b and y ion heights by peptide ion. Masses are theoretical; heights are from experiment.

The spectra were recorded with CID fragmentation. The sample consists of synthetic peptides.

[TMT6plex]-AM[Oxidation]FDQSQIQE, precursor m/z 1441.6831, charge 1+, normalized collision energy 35
448.243 2 b2
595.311 3 b3
710.338 48 b4
732.352 1 y6
838.397 17 b5
925.429 13 b6
994.448 2 y8
1053.487 62 b7
1141.483 2 y9
1166.571 100 b8
1294.630 84 b9

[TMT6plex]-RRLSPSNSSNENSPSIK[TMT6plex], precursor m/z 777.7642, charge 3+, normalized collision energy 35
271.690 2 b2++
328.232 2 b3++
337.226 4 y4++
371.748 2 b4++
376.276 29 y1
386.271 4 b1
420.274 1 b5++
489.360 11 y2
520.812 9 b7++
542.372 5 b2
559.306 2 y8++
564.328 4 b8++
576.392 12 y3
602.822 4 y9++
607.844 5 b9++
646.338 3 y10++
655.456 9 b3
664.865 24 b10++
673.445 76 y4
703.360 8 y11++
729.387 68 b11++
742.489 32 b4
746.876 54 y12++
760.477 100 y5
786.408 7 b12++
795.402 5 y13++
829.924 11 b13++
838.918 4 y14++
874.520 33 y6
878.450 3 b14++
921.966 7 b15++
973.511 16 y16++
978.508 5 b16++
1003.562 3 y7
1040.616 2 b7
1117.605 4 y8
1204.637 2 y9
1291.669 4 y10
1457.766 1 b11
1589.797 2 y13
1789.913 2 y15

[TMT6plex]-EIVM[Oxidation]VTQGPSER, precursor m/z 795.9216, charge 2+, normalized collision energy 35
304.162 3 y2
359.213 90 b1
437.225 2 y8++
472.297 91 b2
488.246 22 y4
510.743 4 y9++
545.268 62 y5
560.277 5 y10++
571.365 93 b3
616.819 4 y11++
673.326 30 y6
718.401 41 b4
774.374 100 y7
817.469 37 b5
873.442 55 y8
918.517 27 b6
1020.478 48 y9
1046.575 51 b7
1103.597 31 b8
1119.546 63 y10
1200.650 2 b9
1232.630 55 y11
1287.682 4 b10
1416.724 36 b11

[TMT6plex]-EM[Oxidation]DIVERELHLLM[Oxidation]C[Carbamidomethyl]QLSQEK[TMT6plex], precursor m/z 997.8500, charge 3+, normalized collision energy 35
376.276 29 y1
621.275 29 b3
720.409 29 y4
749.382 29 b10++
805.924 29 b11++
833.428 43 b5
862.466 43 b12++
935.984 43 b13++
937.489 29 y13++
961.552 100 y6
962.470 86 b6
1015.999 14 b14++
1080.061 29 y15++
1121.582 29 y7
1129.595 14 y16++
1136.570 29 b16++
1186.137 43 y17++
1244.116 14 b18++
1268.618 14 y8
1308.637 43 b19++
1381.702 29 y9

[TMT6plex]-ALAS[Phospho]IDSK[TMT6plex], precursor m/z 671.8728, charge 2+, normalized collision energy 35
301.207 15 b1
376.276 32 y1
414.291 20 b2
429.712 1 y5++
463.308 100 y2
465.231 3 y6++
485.328 22 b3
578.335 43 y3
652.327 9 b4
691.419 30 y4
765.411 3 b5
858.417 8 y5
880.438 42 b6
929.454 11 y6
967.470 7 b7
1042.538 4 y7

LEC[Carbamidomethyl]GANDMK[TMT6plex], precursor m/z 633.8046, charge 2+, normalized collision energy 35
243.134 3 b2
376.276 33 y1
403.165 13 b3
404.215 2 y5++
432.726 2 y6++
460.186 3 b4
507.316 21 y2
512.741 100 y7++
531.223 11 b5
577.263 10 y8++
622.343 19 y3
645.266 3 b6
736.386 23 y4
760.293 9 b7
807.423 5 y5
864.445 18 y6
891.333 6 b8
1024.475 7 y7

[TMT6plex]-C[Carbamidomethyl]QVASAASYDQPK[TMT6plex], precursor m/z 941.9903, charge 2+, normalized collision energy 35
376.276 21 y1
390.201 8 b1
473.328 37 y2
518.259 13 b2
519.277 4 y7++
601.387 42 y3
617.328 18 b3
688.365 17 b4
716.414 7 y4
747.393 3 y12++
775.397 13 b5
846.434 14 b6
879.477 8 y5
917.471 21 b7
966.509 12 y6
1004.503 7 b8
1037.547 13 y7
1108.584 8 y8
1167.567 4 b9
1195.616 15 y9
1266.653 17 y10
1282.594 100 b10
1365.721 5 y11
1410.652 25 b11
1493.780 3 y12

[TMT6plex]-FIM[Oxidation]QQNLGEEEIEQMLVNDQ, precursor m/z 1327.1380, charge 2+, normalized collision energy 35
475.215 9 y4
490.323 9 b2
588.299 18 y5
637.358 9 b3
719.339 12 y6
765.417 9 b4
847.398 21 y7
893.475 15 b5
976.440 21 y8
1007.518 21 b6
1089.525 30 y9
1120.602 100 b7
1177.624 18 b8
1218.567 21 y10
1306.666 30 b9
1347.610 6 y11
1435.709 15 b10
1476.652 6 y12
1533.674 21 y13
1564.751 21 b11
1646.758 9 y14
1677.836 30 b12
1760.801 3 y15
1806.878 15 b13
1934.937 12 b14